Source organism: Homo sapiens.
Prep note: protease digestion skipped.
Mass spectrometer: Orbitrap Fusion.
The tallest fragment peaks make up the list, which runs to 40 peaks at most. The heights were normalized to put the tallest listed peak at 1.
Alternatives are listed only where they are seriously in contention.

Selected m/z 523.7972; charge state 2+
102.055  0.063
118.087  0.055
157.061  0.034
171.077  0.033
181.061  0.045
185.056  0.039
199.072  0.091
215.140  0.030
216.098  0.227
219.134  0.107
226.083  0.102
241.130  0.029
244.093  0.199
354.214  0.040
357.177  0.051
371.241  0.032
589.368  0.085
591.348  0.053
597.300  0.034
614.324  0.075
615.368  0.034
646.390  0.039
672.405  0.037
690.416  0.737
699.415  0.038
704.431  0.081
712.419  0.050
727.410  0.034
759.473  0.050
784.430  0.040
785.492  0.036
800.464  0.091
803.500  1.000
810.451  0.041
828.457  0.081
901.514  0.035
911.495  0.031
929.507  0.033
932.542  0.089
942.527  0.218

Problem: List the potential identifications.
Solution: NEITRLTTV
Confidence: 99%

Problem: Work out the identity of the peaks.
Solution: 102.06 imm(E), 118.09 y1, 215.14 internal-IT, 216.10 a2, 219.13 y2, 226.08 b2-H2O, 244.09 b2, 357.18 b3, 371.24 internal-ITR, 589.37 y5, 597.30 b5-NH3, 614.32 b5, 672.41 y6-H2O, 690.42 y6, 699.42 a6, 727.41 b6, 785.49 y7-H2O, 800.46 a7, 803.50 y7, 810.45 b7-H2O, 828.46 b7, 901.51 a8, 911.50 b8-H2O, 929.51 b8, 932.54 y8

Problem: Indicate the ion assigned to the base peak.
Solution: Ion: y7. m/z: 803.500. Corresponds to the last 7 residues (ITRLTTV), charge 1+.

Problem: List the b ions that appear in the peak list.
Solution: b2, b3, b5, b6, b7 and b8.

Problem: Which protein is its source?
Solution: Cullin-associated NEDD8-dissociated protein 1 (CAND1, Q86VP6), residues 621 to 629.

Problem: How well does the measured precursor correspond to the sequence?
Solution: The theoretical value, m/z 523.7957, yields a relative error of +2.9 ppm.